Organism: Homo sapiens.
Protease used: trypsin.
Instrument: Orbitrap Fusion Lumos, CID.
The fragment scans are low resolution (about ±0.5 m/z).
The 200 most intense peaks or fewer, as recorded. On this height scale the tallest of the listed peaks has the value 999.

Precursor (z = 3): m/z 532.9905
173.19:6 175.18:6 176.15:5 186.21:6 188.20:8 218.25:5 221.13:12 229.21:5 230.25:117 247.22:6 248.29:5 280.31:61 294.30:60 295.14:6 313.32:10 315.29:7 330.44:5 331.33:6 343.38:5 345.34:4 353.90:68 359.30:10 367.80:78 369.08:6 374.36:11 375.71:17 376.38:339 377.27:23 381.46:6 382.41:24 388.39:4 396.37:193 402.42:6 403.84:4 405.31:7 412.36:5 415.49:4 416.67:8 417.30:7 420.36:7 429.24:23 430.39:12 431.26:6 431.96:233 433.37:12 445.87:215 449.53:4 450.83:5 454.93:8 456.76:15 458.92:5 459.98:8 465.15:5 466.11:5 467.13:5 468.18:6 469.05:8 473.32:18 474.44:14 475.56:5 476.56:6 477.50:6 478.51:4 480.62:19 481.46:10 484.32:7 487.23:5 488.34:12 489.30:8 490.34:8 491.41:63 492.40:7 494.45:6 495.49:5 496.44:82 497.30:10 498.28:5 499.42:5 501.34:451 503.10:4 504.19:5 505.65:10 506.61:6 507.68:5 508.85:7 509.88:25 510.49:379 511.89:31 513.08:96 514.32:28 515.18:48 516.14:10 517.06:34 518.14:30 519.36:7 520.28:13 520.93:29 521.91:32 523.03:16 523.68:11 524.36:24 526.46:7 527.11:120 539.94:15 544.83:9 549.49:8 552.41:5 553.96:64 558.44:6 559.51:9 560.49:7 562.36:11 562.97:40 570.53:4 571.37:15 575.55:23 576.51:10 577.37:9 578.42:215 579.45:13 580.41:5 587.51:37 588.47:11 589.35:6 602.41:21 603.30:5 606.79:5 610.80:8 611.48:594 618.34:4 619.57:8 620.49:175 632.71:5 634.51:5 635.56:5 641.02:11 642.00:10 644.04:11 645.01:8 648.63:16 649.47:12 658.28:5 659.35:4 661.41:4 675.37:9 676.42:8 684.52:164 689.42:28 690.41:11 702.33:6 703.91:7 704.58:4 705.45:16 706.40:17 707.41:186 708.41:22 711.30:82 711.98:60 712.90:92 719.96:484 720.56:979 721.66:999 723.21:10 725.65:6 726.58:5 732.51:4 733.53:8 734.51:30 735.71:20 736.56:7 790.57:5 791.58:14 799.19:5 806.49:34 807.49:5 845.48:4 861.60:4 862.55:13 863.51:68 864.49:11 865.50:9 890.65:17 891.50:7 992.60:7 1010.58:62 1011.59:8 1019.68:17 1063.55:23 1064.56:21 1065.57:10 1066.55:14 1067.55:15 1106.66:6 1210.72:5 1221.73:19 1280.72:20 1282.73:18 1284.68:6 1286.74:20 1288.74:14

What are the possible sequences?
(+229.16)-K(+229.16)FGVESDK(+229.16)
Confidence: very high, 99%
Alternative assignments: -

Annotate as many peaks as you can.
ion	m/z
b_1++	294.30
b_2++	367.80
y_1	376.38
y_1 iso1	377.27
b_3++	396.37
b_4++	445.87
y_2	491.41
y_2 iso1	492.40
b_5-H2O++	501.34
b_5++	510.49
p-H2O+++	527.11
b_6++	553.96
y_3	578.42
y_3 iso1	579.45
b_1	587.51
b_1 iso1	588.47
b_7-H2O++	602.41
b_7++	611.48
y_4-H2O	689.42
y_4-H2O iso1	690.41
y_4	707.41
y_4 iso1	708.41
b_2	734.51
y_5	806.49
y_5 iso1	807.49
y_6	863.51
y_6 iso1	864.49
y_7	1010.58
y_7 iso1	1011.59

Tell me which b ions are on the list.
b1, b2, b3, b4, b5, b6 and b7.

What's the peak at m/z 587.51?
The peak at m/z 587.51 is b_1: the first residue (K), charge 1+.